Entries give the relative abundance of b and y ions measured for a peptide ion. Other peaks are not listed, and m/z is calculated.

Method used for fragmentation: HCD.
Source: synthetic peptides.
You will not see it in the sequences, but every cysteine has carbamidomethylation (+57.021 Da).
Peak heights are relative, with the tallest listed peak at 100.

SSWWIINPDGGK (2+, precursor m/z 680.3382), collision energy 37
147.113 : 4 [y1]
175.071 : 3 [b2]
204.134 : 3 [y2]
261.156 : 35 [y3]
361.151 : 14 [b3]
376.183 : 10 [y4]
473.235 : 100 [y5]
547.230 : 5 [b4]
587.278 : 36 [y6]
700.362 : 33 [y7]
813.446 : 29 [y8]
999.526 : 12 [y9]

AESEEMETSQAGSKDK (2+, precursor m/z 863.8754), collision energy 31
147.113 : 13 [y1]
201.087 : 50 [b2]
262.140 : 22 [y2]
288.119 : 34 [b3]
390.235 : 18 [y3]
417.162 : 20 [b4]
477.267 : 14 [y4]
534.288 : 50 [y5]
546.204 : 28 [b5]
591.277 : 16 [y11++]
605.325 : 50 [y6]
655.798 : 18 [y12++]
677.245 : 15 [b6]
720.320 : 29 [y13++]
733.384 : 19 [y7]
763.836 : 100 [y14++]
806.287 : 17 [b7]
820.416 : 58 [y8]
828.357 : 13 [y15++]
907.335 : 5 [b8]
921.464 : 91 [y9]
994.367 : 5 [b9]
1050.506 : 93 [y10]
1181.547 : 87 [y11]
1193.463 : 5 [b11]
1310.589 : 48 [y12]
1439.632 : 13 [y13]
1526.664 : 27 [y14]
1580.638 : 5 [b15]

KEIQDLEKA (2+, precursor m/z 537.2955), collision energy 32
218.150 : 100 [y2]
258.145 : 24 [b2]
347.193 : 21 [y3]
371.229 : 28 [b3]
460.277 : 31 [y4]
499.287 : 10 [b4]
575.304 : 24 [y5]
614.314 : 62 [b5]
703.362 : 28 [y6]
727.398 : 38 [b6]
816.446 : 72 [y7]
856.441 : 100 [b7]
945.489 : 62 [y8]

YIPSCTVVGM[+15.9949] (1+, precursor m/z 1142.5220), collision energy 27
166.053 : 1 [y1]
223.075 : 5 [y2]
277.155 : 2 [b2]
322.143 : 9 [y3]
421.212 : 4 [y4]
522.259 : 4 [y5]
621.270 : 3 [b5]
682.290 : 5 [y6]
722.318 : 6 [b6]
821.386 : 17 [b7]
866.375 : 100 [y8]
920.455 : 17 [b8]
977.476 : 7 [b9]
979.459 : 2 [y9]

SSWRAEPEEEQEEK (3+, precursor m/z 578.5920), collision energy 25
147.113 : 4 [y1]
175.071 : 22 [b2]
259.130 : 1 [b4++]
276.155 : 6 [y2]
294.648 : 2 [b5++]
331.653 : 2 [y5++]
359.169 : 25 [b6++]
396.175 : 2 [y6++]
405.198 : 5 [y3]
407.696 : 11 [b7++]
472.217 : 18 [b8++]
509.222 : 100 [y8++]
517.252 : 5 [b4]
533.257 : 9 [y4]
536.738 : 10 [b9++]
588.289 : 6 [b5]
601.260 : 3 [b10++]
662.299 : 19 [y5]
665.289 : 1 [b11++]
687.313 : 7 [y11++]
717.331 : 89 [b6]
729.810 : 1 [b12++]
780.352 : 61 [y12++]
791.342 : 38 [y6]
823.868 : 11 [y13++]
920.384 : 11 [y7]
943.427 : 11 [b8]
1017.437 : 33 [y8]
1072.469 : 3 [b9]

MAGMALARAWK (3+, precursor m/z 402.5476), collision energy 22
147.113 : 3 [y1]
203.085 : 11 [b2]
260.106 : 5 [b3]
372.729 : 2 [y6++]
404.229 : 4 [y3]
408.248 : 7 [y7++]
473.768 : 5 [y8++]
502.279 : 83 [y9++]
537.797 : 100 [y10++]
560.330 : 1 [y4]
631.367 : 5 [y5]
744.452 : 4 [y6]
815.489 : 5 [y7]

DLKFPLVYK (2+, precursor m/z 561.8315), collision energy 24
147.113 : 17 [y1]
229.118 : 10 [b2]
310.176 : 25 [y2]
357.213 : 11 [b3]
407.247 : 2 [b7++]
409.245 : 4 [y3]
447.776 : 89 [y7++]
488.779 : 2 [b8++]
504.318 : 100 [y8++]
522.329 : 2 [y4]
619.381 : 48 [y5]
714.419 : 4 [b6]
766.450 : 96 [y6]
813.487 : 20 [b7]
894.545 : 35 [y7]
976.550 : 12 [b8]

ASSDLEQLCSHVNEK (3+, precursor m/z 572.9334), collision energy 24
147.113 : 2 [y1]
159.076 : 22 [b2]
276.155 : 1 [y2]
357.182 : 1 [y6++]
361.135 : 4 [b4]
390.198 : 4 [y3]
437.198 : 5 [y7++]
474.219 : 3 [b5]
489.267 : 2 [y4]
493.740 : 6 [y8++]
557.769 : 14 [y9++]
622.290 : 38 [y10++]
626.326 : 2 [y5]
678.832 : 29 [y11++]
713.358 : 4 [y6]
736.346 : 32 [y12++]
779.862 : 100 [y13++]
823.378 : 28 [y14++]
873.388 : 6 [y7]
986.472 : 5 [y8]
1114.531 : 2 [y9]

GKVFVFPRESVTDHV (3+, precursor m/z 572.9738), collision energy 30
118.086 : 3 [y1]
186.124 : 64 [b2]
255.145 : 18 [y2]
285.192 : 29 [b3]
370.172 : 4 [y3]
432.261 : 5 [b4]
471.220 : 4 [y4]
520.262 : 10 [y9++]
531.329 : 4 [b5]
593.796 : 25 [y10++]
643.330 : 32 [y11++]
657.320 : 2 [y6]
674.375 : 5 [b12++]
678.397 : 2 [b6]
716.865 : 100 [y12++]
731.888 : 8 [b13++]
766.399 : 81 [y13++]
800.418 : 3 [b14++]
1039.517 : 4 [y9]
1186.585 : 3 [y10]
1285.654 : 1 [y11]

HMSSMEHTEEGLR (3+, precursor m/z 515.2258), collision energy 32
175.119 : 24 [y1]
269.107 : 66 [b2]
345.224 : 26 [y3]
356.139 : 4 [b3]
420.660 : 36 [b7++]
421.212 : 34 [y7++]
443.171 : 8 [b4]
471.184 : 10 [b8++]
474.267 : 30 [y4]
485.733 : 6 [y8++]
535.705 : 6 [b9++]
551.253 : 8 [y9++]
574.211 : 10 [b5]
594.769 : 16 [y10++]
600.226 : 4 [b10++]
603.310 : 50 [y5]
628.737 : 8 [b11++]
638.285 : 64 [y11++]
703.254 : 56 [b6]
703.806 : 46 [y12++]
704.357 : 100 [y6]
840.313 : 2 [b7]
841.416 : 30 [y7]
970.459 : 12 [y8]
1101.499 : 4 [y9]
1188.531 : 2 [y10]

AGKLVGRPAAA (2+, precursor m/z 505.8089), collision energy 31
129.066 : 4 [b2]
161.092 : 1 [y2]
257.161 : 24 [b3]
329.182 : 8 [y4]
370.245 : 46 [b4]
425.767 : 5 [b9++]
441.780 : 19 [y9++]
461.285 : 11 [b10++]
469.313 : 15 [b5]
470.290 : 15 [y10++]
485.283 : 5 [y5]
542.305 : 66 [y6]
641.373 : 100 [y7]
682.436 : 6 [b7]
754.457 : 82 [y8]
882.552 : 2 [y9]

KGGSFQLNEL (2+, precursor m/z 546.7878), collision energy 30
132.102 : 43 [y1]
186.124 : 3 [b2]
261.145 : 11 [y2]
303.156 : 28 [b6++]
330.177 : 7 [b4]
359.698 : 6 [b7++]
375.187 : 14 [y3]
416.719 : 8 [b8++]
477.246 : 28 [b5]
481.241 : 48 [b9++]
488.271 : 4 [y4]
605.304 : 100 [b6]
718.388 : 83 [b7]
832.431 : 62 [b8]
961.474 : 49 [b9]